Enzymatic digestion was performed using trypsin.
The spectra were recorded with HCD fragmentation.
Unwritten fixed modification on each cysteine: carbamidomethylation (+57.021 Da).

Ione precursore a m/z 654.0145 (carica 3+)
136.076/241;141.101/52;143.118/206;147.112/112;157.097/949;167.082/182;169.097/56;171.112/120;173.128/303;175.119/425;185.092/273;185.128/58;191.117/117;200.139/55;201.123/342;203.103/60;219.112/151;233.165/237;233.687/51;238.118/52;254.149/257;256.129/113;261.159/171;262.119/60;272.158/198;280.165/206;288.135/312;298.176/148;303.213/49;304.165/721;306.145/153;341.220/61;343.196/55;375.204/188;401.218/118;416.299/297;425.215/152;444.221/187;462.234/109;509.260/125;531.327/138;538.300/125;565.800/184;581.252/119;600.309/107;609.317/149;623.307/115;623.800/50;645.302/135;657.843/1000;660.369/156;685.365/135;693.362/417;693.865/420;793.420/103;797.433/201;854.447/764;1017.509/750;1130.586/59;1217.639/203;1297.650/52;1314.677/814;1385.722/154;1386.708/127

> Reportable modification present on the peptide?
Yes, carbamylation on the N-terminus.

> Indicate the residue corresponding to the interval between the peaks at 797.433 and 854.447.
Subtraction gives 57.014, which matches the residue mass of glycine (G) (57.021).

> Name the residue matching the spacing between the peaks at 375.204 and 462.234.
Subtraction gives 87.030, which matches the residue mass of serine (S) (87.032).

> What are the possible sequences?
1) (+43.01)-IFASIAPSIYGHEDIKR - 99%

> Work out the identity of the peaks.
m/z 175.119: y1
m/z 303.213: y2
m/z 416.299: y3
m/z 531.327: y4
m/z 660.369: y5
m/z 797.433: y6
m/z 854.447: y7
m/z 1017.509: y8
m/z 509.260: y8^2
m/z 1130.586: y9
m/z 565.800: y9^2
m/z 1217.639: y10
m/z 609.317: y10^2
m/z 1314.677: y11
m/z 657.843: y11^2
m/z 1385.722: y12
m/z 693.362: y12^2
m/z 793.420: y14^2
m/z 157.097: b1
m/z 304.165: b2
m/z 375.204: b3
m/z 462.234: b4
m/z 200.139: y3-17^2
m/z 600.309: y10-18^2
m/z 1297.650: y11-17
m/z 444.221: b4-18
m/z 141.101: AP-28 internal
m/z 167.082: PS-18 internal
m/z 169.097: AP internal
m/z 173.128: SI-28 internal
m/z 185.092: PS internal
m/z 185.128: IA internal
m/z 191.117: FA-28 internal
m/z 201.123: SI internal
m/z 219.112: FA internal
m/z 238.118: APS-18 internal
m/z 254.149: ASI-18 internal
m/z 256.129: APS internal
m/z 272.158: ASI internal
m/z 280.165: PSI-18 internal
m/z 288.135: FAS-18 internal
m/z 298.176: PSI internal
m/z 306.145: FAS internal
m/z 343.196: ASIA internal
m/z 136.076: imm(Y)
m/z 693.865: y12^2 13C